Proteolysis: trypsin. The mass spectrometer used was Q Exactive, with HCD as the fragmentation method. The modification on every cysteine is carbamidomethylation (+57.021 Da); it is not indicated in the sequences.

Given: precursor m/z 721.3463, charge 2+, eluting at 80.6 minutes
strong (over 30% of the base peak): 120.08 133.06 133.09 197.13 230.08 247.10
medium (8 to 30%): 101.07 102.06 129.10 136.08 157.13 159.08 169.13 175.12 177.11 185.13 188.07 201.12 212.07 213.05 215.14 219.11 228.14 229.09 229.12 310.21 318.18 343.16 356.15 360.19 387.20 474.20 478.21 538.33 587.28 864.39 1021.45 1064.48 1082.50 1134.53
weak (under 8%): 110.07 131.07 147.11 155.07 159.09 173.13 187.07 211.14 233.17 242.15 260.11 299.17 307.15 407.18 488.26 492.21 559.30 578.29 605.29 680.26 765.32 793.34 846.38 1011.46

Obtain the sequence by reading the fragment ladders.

The uncharged mass of the precursor at m/z 721.3463 (2+) is 1440.678 Da.

The y-ion series, read from the C-terminus, with a start of 19.018 (water plus a proton):
y1 133.06: +114.04 = N
y2 247.10: +114.04 = N
y3 360.19: +113.09 = L/I
y5 578.29: +218.10 = maybe A + F; order not shown
What remains between the final y ion and the whole peptide (MH+)? 863.40 = a gap that this step does not resolve

The b ions, taken from the N-terminus, build up from a proton (1.007):
b2 159.08: +158.07 = maybe A + S, or G + T; order not shown
b? 492.21: +333.13 = maybe F + W, or M(+15.99) + W; order not shown
b? 605.29: +113.08 = L/I
b? 765.32: +160.03 = C(+57.02)
b? 864.39: +99.07 = V
b? 1011.46: +147.07 = F
b? 1082.50: +71.04 = A
The gap from the last b ion to the whole peptide (MH+, less water) is 341.17, which corresponds to a gap that this step does not resolve

Result: <gap 158.07><gap 333.13>LCVFALNN, incomplete where a mass is shown. L = Leu or Ile.

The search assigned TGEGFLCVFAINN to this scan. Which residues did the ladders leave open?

The gap of 158.07 is TG, calculated 158.069.
The gap of 333.13 is EGF, calculated 333.132.
The peptide's calculated mass is 1440.671 Da.

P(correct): 99%
Matched peaks: 102.06 [immonium E], 120.08 [immonium F], 133.06 [y1], 157.13 [internal-AI-CO], 159.08 [b2], 185.13 [internal-AI], 187.07 [internal-GE], 219.11 [internal-FA], 228.14 [internal-IN], 229.09 [y2-H2O], 230.08 [y2-NH3], 247.10 [y2], 260.11 [internal-CV], 299.17 [internal-AIN], 318.18 [internal-GFL], 343.16 [y3-NH3], 360.19 [y3], 407.18 [internal-CVF], 474.20 [b5-H2O], 478.21 [internal-GFLC], 492.21 [b5], 578.29 [y5], 587.28 [b6-H2O], 605.29 [b6], 765.32 [b7], 846.38 [b8-H2O], 864.39 [b8], 1011.46 [b9], 1064.48 [b10-H2O], 1082.50 [b10]